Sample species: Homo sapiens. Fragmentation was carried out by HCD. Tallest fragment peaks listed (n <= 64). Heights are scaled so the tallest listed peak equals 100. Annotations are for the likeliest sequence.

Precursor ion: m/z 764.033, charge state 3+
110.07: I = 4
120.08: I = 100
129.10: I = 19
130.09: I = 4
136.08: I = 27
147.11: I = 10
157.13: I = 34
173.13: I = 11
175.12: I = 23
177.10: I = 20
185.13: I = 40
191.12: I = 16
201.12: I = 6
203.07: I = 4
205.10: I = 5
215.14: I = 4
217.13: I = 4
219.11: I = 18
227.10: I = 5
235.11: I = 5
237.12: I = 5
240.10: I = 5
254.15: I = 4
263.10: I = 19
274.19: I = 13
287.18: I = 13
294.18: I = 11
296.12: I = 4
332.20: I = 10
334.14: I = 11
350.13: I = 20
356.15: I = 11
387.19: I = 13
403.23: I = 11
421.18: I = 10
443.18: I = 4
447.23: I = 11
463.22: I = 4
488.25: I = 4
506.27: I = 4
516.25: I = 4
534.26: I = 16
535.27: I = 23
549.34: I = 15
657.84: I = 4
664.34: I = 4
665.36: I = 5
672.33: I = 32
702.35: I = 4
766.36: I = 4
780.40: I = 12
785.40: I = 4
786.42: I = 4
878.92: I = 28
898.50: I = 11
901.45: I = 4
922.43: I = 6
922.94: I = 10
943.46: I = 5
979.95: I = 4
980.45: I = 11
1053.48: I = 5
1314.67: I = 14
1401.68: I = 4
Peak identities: 175.12 y1 +R | 535.27 y4 +TMQ | 672.33 y5 +H | 898.50 y7 +LL | 1314.67 y11 | 657.84 y11++ | 878.92 y15++ | 922.43 y16++ +S | 979.95 y17++ +D | 1053.48 y18++ +F | 185.13 b2 +LA | 332.20 b3 +F | 447.23 b4 +D | 534.26 b5 +S | 516.25 b5-H2O | 157.13 a2 | 506.27 a5 | 177.10 internal-FG-CO | 191.12 internal-AF-CO | 203.07 internal-DS | 205.10 internal-FG | 219.11 internal-AF | 227.10 internal-PE | 235.11 internal-FD-CO | 263.10 internal-FD | 334.14 internal-AFD | 350.13 internal-FDS | 356.15 internal-PEE | 421.18 internal-AFDS | 443.18 internal-SPEE | 110.07 H immonium | 120.08 F immonium | 922.94 y16++ isotope
ID: LAFDSPEESPFGDLLHTMQR
Certainty: 99%
PTMs: none
Monoisotopic mass: 2289.0736 Da
Backbone bonds with an ion: 9 of 19
From protein: Glucose-induced degradation protein 8 homolog (GID8, Q9NWU2)
Precursor neutral mass: 2289.077 Da
Stretches of unproven order: L1-A2, P6-S9, P10-D13, T17-Q19